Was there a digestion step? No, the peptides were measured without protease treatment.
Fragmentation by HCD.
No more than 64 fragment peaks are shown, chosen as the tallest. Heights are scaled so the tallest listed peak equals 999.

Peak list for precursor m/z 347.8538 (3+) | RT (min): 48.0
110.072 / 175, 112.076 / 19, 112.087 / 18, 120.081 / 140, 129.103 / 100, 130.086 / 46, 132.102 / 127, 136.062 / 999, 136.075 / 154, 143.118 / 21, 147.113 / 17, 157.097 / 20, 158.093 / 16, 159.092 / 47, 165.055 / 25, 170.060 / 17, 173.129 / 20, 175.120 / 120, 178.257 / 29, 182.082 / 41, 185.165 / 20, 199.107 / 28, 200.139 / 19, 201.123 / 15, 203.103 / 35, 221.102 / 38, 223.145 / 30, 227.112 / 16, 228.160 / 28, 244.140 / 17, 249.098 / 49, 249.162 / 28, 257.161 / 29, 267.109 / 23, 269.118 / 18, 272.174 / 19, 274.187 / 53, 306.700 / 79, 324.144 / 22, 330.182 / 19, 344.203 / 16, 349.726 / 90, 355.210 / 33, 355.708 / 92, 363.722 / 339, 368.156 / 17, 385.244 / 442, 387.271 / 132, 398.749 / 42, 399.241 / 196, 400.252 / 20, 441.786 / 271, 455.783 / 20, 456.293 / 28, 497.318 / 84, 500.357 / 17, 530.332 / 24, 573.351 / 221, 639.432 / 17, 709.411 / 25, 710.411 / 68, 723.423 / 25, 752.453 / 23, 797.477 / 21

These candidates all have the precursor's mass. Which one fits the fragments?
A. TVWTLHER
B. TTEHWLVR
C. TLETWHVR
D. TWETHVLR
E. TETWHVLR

Answer: B
Looking at matched b and y ions, we get 2 for A, 7 for B, 2 for C, 2 for D and 4 for E.

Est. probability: 99%
Ions assigned: y1 (175.120), y2 (274.187), y3 (387.271), y4 (573.351), y5 (710.411), y5(2+) (355.708), b2 (203.103), y1-NH3 (158.093), y2-NH3 (257.161), imm H (110.072), imm R-NH3 (112.087), imm W (159.092)